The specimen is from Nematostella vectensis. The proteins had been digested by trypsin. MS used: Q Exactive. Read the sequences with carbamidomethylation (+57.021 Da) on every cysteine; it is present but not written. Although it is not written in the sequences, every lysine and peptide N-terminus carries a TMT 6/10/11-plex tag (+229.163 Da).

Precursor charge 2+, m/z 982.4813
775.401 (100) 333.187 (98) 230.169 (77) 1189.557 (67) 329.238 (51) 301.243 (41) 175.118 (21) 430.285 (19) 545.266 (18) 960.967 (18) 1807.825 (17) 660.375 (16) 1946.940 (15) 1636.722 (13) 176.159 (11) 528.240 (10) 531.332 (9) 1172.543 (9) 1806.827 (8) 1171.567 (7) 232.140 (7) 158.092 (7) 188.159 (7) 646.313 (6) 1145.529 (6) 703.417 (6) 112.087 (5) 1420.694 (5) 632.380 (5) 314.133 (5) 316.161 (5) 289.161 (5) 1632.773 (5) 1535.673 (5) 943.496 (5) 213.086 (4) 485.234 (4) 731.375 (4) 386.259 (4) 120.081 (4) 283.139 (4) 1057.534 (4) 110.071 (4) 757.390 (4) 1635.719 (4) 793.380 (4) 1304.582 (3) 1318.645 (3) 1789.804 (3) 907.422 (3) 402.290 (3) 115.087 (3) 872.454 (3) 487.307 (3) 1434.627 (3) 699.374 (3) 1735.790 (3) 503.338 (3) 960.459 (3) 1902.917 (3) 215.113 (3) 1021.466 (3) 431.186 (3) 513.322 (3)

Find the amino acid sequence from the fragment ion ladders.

Precursor m/z = 982.4813, charge = 2+, neutral mass = 1962.948 Da.

In the y series, reading runs from the C-terminus and begins at water plus a proton (19.018):
y1 175.118: +156.100 = R
y2 232.140: +57.022 = G
y3 333.187: +101.047 = T
y5 545.266: +212.079 = tentatively D + P, order unknown
y6 646.313: +101.047 = T
y7 793.380: +147.067 = F
y8 907.422: +114.042 = N
y9 1021.466: +114.044 = N
y11 1189.557: +168.091 = tentatively A + P, order unknown
y12 1304.582: +115.025 = D
y 1635.719: +331.137 = a gap (residues unknown)
How far from the last y ion to MH+? 328.24 = V with the terminal +229.16

In the b series, reading runs from the N-terminus and begins at a proton (1.007):
b1 329.238: +328.231 = V with the terminal +229.16
b2 430.285: +101.047 = T
b3 531.332: +101.047 = T
b4 660.375: +129.043 = E
b5 775.401: +115.026 = D
b6 872.454: +97.053 = P
b7 943.496: +71.042 = A
b8 1057.534: +114.038 = N
b9 1171.567: +114.033 = N
b10 1318.645: +147.078 = F

That gives VTTEDPANNFT[212.079 Da]TGR; these steps do not settle the rest.

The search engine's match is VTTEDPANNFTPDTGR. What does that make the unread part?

212.079: PD, 212.080 by calculation
Total: 1962.949 Da calculated, 1962.948 Da from the precursor.

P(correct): 99%
Ions assigned: Imm-R-NH3 112.087 | Imm-F 120.081 | y1-NH3 158.092 | y1 175.118 | int. DP 213.086 | y2-NH3 215.113 | tag ion 230.169 | y2 232.140 | int. PAN 283.139 | a1 301.243 | int. TPD 314.133 | y3-NH3 316.161 | b1 329.238 | y3 333.187 | a2 402.290 | b2 430.285 | y4-NH3 431.186 | a3 503.338 | b3-H2O 513.322 | y5-NH3 528.240 | b3 531.332 | y5 545.266 | a4 632.380 | y6 646.313 | b4 660.375 | b5-H2O 757.390 | b5 775.401 | y7 793.380 | b6 872.454 | y8 907.422 | b7 943.496 | y9 1021.466 | b8 1057.534 | b9 1171.567 | y11 1189.557 | y12 1304.582 | b10 1318.645 | y15 1635.719